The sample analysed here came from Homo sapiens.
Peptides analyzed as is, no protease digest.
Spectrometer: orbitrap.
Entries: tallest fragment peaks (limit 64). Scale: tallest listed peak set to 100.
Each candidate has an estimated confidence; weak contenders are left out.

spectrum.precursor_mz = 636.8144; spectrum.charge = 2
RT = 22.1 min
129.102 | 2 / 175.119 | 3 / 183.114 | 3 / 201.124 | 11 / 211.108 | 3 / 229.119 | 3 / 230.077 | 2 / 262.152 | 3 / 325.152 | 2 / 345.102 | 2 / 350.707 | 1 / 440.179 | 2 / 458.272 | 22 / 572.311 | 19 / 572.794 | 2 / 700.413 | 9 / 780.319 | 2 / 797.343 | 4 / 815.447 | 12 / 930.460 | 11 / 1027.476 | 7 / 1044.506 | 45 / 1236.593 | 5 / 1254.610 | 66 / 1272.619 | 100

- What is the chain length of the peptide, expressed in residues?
  Residues: 11.

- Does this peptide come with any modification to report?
  Nope.

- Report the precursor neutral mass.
  1271.614 Da = 2 × (m/z − 1.00728).

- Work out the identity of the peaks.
  y1 +R: 175.119
y2 +S: 262.152
y4 +PV: 458.272
y5 +N: 572.311
y6 +K: 700.413
y6++: 350.707
y7 +D: 815.447
y8 +D: 930.460
y9 +N: 1044.506
b2 +EV: 229.119
y9-NH3: 1027.476
b2-H2O: 211.108
b3-H2O: 325.152
b4-H2O: 440.179
b7-H2O: 797.343
a2: 201.124
precursor: 1272.619
int(ND): 230.077
int(NDD): 345.102

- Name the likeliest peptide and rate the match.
  EVNDDKNPVSR 99%